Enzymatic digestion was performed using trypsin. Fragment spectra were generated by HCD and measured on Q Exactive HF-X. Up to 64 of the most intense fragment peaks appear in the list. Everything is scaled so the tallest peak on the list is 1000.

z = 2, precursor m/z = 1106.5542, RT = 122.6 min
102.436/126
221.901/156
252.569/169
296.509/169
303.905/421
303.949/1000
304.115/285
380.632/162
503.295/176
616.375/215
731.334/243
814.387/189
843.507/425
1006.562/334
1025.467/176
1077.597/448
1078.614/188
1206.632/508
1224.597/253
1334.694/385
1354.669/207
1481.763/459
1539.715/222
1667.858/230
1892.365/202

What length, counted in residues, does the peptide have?
19 amino acid residues.

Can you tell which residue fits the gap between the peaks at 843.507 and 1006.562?
Subtraction gives 163.055, which matches the residue mass of tyrosine (Y) (163.063).

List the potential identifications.
TSDIQWFQEAYGAVIQTVR, probability 0.99

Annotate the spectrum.
304.115 b3 | 503.295 y4 | 616.375 y5 | 731.334 b6 | 843.507 y8 | 1006.562 y9 | 1077.597 y10 | 1206.632 y11 | 1334.694 y12 | 1481.763 y13 | 1667.858 y14